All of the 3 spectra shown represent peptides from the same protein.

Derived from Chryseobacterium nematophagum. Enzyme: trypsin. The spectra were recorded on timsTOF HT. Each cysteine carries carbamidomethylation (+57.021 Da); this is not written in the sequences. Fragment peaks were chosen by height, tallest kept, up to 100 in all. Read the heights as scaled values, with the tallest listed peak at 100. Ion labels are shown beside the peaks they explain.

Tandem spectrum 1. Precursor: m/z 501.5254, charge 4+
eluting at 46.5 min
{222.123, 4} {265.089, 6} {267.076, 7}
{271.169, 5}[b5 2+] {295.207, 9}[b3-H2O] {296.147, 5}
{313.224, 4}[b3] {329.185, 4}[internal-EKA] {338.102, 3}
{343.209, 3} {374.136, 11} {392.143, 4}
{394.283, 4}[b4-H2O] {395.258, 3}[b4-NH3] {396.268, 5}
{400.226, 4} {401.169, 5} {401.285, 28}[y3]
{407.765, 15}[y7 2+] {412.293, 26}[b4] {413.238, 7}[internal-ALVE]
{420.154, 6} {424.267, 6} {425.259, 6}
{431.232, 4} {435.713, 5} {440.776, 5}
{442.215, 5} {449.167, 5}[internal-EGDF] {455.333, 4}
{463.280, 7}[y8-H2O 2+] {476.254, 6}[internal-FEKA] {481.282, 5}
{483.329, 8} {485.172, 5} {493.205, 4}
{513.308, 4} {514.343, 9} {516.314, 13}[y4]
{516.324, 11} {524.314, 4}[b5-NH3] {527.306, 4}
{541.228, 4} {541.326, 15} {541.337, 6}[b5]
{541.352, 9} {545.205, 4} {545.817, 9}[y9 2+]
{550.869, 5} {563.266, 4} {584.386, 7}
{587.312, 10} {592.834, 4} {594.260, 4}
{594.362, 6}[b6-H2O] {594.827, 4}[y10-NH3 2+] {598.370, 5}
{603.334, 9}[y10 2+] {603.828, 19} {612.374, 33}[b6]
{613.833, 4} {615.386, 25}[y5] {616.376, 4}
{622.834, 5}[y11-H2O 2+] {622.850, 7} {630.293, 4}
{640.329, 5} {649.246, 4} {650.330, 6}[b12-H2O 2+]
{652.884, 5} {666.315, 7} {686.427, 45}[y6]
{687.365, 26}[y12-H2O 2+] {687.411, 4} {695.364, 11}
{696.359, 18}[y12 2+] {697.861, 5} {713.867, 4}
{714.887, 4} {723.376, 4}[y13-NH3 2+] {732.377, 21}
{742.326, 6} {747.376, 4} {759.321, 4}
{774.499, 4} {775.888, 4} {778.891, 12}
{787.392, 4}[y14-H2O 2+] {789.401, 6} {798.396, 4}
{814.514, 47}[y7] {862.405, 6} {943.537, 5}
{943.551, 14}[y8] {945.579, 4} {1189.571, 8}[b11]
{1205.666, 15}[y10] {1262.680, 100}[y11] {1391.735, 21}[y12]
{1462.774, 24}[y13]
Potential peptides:
1) KALVEAEGDFEKAVDILR: 0.99

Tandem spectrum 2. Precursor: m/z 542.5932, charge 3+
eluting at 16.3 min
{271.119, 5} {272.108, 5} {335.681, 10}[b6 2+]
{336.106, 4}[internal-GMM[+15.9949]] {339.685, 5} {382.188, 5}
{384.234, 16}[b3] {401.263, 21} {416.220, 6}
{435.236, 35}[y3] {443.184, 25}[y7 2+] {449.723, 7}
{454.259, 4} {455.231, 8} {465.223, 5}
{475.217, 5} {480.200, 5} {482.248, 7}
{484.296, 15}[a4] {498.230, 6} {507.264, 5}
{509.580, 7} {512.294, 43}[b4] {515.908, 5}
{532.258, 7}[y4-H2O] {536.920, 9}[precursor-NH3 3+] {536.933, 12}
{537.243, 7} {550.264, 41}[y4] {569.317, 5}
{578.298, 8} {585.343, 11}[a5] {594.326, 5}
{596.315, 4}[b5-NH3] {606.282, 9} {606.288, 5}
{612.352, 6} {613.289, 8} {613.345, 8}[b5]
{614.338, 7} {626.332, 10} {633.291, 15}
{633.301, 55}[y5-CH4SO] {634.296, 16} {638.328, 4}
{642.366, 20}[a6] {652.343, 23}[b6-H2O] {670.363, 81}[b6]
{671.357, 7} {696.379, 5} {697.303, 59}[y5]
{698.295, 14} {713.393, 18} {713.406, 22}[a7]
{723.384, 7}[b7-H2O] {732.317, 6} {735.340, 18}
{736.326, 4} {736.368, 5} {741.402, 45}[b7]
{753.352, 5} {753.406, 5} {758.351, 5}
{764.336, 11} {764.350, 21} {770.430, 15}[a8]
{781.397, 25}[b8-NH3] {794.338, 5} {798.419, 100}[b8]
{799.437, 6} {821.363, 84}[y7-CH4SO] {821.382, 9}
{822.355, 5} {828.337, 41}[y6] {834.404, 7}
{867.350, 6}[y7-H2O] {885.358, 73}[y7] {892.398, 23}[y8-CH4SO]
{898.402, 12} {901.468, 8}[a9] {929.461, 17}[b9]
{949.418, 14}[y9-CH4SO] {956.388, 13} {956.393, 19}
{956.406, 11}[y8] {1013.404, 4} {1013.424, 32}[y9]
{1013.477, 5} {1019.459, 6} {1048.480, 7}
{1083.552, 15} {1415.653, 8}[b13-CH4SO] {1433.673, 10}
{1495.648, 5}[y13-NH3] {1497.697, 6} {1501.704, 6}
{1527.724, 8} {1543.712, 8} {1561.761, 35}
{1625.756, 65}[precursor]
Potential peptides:
1) LRNQTGAGMM[+15.9949]DCKK: 0.99

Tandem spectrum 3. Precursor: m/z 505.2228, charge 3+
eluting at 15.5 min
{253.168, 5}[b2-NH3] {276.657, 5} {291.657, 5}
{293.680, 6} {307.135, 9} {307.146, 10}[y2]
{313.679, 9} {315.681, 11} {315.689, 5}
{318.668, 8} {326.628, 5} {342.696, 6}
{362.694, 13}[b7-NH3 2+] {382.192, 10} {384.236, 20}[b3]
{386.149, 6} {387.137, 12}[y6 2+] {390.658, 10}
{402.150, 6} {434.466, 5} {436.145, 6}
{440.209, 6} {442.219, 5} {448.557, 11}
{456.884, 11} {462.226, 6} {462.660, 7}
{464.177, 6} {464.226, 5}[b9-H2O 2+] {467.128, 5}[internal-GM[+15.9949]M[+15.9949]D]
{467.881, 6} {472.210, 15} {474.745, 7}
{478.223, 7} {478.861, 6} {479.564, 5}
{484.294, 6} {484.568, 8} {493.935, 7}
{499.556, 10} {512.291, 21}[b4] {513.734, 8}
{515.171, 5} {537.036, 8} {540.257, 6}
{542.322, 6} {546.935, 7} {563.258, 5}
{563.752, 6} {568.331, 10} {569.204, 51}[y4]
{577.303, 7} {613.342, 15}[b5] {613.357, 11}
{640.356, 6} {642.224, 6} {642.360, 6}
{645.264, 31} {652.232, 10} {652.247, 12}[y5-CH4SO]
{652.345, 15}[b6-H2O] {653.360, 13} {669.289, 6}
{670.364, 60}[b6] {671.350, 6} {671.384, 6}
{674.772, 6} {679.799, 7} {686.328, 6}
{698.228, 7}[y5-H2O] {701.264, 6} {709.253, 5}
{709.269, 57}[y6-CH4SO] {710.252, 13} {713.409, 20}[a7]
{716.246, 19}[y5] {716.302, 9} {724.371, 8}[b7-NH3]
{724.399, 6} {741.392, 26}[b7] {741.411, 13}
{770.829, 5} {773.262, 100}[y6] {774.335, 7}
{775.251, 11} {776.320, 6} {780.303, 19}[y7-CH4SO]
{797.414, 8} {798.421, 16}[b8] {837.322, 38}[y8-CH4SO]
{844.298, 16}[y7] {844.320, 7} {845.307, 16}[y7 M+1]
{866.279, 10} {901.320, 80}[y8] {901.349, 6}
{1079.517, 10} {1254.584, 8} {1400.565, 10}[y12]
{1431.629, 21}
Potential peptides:
1) LRNQTGAGM[+15.9949]M[+15.9949]DCK: 0.99

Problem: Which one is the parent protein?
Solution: Elongation factor Ts (tsf, A0A3M7L7Q4).

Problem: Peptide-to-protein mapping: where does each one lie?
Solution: LRNQTGAGMMDCK (12-24), LRNQTGAGMMDCKK (12-25), KALVEAEGDFEKAVDILR (25-42).

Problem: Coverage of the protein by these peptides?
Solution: Coverage = 31/273 residues = 11%.